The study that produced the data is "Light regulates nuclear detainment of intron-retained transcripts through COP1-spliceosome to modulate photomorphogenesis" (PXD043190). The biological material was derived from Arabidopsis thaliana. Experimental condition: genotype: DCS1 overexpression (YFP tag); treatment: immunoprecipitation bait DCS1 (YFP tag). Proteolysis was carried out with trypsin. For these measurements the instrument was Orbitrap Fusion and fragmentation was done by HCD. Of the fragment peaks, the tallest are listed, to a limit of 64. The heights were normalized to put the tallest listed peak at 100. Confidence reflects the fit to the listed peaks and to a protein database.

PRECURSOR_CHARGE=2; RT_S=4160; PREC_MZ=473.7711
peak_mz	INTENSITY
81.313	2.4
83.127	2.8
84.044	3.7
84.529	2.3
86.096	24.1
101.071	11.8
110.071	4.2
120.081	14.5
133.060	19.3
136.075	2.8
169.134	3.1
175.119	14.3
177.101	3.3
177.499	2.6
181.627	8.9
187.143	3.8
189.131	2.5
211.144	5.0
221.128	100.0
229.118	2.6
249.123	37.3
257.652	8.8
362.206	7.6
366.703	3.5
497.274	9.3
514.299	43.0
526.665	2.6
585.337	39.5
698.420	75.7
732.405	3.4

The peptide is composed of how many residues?
The peptide is 8 residues long.

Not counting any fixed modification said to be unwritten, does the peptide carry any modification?
No modification to report.

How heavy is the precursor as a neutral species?
Taking the proton mass 1.00728 off the m/z and then multiplying by 2 gives 945.528 Da.

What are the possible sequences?
TFLAPLER
Estimated confidence: 98%

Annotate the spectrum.
| m/z | ion |
|---|---|
| 84.044 | imm(E-18) |
| 86.096 | imm(L/I) |
| 120.081 | imm(F) |
| 175.119 | y1 |
| 211.144 | internal PL |
| 221.128 | a2 |
| 249.123 | b2 |
| 257.652 | y4^2 |
| 362.206 | b3 |
| 497.274 | y4-17 |
| 514.299 | y4 |
| 585.337 | y5 |
| 698.420 | y6 |

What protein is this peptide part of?
Probable mitochondrial adenine nucleotide transporter BTL2 (At1g78180, Q9C9R4), residues 140 to 147 (shared; other genes: 1).